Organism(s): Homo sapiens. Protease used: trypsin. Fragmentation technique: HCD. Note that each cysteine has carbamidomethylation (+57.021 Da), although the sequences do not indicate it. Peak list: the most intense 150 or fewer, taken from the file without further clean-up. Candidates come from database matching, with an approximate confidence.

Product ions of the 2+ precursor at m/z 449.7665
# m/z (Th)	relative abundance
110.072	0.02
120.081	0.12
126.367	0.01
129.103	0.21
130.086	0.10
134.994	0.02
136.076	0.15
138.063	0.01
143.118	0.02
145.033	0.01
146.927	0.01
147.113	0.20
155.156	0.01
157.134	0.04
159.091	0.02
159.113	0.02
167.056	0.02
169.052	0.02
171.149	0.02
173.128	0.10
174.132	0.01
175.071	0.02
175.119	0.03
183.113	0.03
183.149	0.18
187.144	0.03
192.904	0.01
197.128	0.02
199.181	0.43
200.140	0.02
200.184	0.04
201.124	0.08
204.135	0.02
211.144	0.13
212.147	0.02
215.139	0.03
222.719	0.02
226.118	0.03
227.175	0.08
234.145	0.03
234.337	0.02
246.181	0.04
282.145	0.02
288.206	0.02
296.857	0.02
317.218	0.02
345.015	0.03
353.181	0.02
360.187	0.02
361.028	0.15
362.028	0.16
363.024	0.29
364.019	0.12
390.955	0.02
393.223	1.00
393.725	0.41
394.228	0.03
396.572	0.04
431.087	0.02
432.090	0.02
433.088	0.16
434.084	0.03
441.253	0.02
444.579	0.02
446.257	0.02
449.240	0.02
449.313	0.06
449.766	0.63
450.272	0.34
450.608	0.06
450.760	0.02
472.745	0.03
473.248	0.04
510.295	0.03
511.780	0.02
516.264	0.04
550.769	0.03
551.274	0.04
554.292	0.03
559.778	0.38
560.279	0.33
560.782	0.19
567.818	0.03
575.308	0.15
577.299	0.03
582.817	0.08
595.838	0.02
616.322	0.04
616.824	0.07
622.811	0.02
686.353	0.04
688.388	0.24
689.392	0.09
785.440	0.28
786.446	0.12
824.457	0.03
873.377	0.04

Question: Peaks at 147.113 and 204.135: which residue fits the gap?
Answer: Taking the difference yields 57.022, in agreement with glycine (G), residue mass 57.021.

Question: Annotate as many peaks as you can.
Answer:
  147.113 y_1+
  204.135 y_2+
  317.218 y_3+
  446.257 y_4+
  575.308 y_5+
  688.388 y_6+
  785.440 y_7+
  393.223 y_7++
  211.144 b_2+
  129.103 y_1-H2O+
  130.086 y_1-NH3+
  183.149 a_2+
  441.253 precursor-NH3++
  449.766 precursor++
  212.147 b_2+ M+1
  393.725 y_7++ M+1
  394.228 y_7++ M+2
  450.272 precursor++ M+1
  689.392 y_6+ M+1
  786.446 y_7+ M+1

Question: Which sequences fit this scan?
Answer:
- LPIEELGK (very strong)

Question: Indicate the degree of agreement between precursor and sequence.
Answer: Calc. m/z 449.7658, error +1.5 ppm.

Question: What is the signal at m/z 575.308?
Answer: At m/z 575.308: y_5+, corresponding to the last 5 residues (EELGK), charge 1+.